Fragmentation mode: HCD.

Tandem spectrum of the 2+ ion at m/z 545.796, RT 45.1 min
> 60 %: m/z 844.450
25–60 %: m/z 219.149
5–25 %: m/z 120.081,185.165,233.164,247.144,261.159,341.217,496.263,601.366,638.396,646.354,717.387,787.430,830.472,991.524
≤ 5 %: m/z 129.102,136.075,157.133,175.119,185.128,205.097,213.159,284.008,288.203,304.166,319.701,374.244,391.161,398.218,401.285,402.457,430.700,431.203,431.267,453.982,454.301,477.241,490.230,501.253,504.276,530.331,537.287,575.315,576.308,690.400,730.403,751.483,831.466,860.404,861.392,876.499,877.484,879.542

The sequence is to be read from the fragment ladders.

For precursor m/z 545.796 and charge 2+: neutral mass 1089.577 Da.

The y series goes from the C-terminus, and its starting value is water plus a proton (19.018):
y1 175.119: +156.101 = R
y2 288.203: +113.084 = L/I
y3 401.285: +113.082 = L/I
y4 530.331: +129.046 = E
y5 601.366: +71.035 = A
y6 730.403: +129.037 = E
y7 787.430: +57.027 = G
y8 844.450: +57.020 = G
y9 991.524: +147.074 = F
Between the last y ion and the whole peptide (MH+): 99.06 = V

b ladder, starting at 1.007 for a proton, read from the N-terminus:
b2 247.144: +246.137 = a gap that could be F + V
b3 304.166: +57.022 = G
b(n) 490.230: +186.064 = a gap that could be W, or A + D, or E + G

The peptide comes out as VFGGEAELLR, calculated mass 1089.582 Da. The masses do not tell L from I, so that choice is not read from the ladders.

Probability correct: 99%
Fragment ions:
y1	175.119
y2	288.203
y3	401.285
y4	530.331
y5	601.366
y6	730.403
y7	787.430
y8	844.450
y9	991.524
y9++	496.263
b2	247.144
b3	304.166
b5	490.230
a2	219.149
precursor-NH3++	537.287
internal-FG	205.097
internal-FGGE	391.161
imm(F)	120.081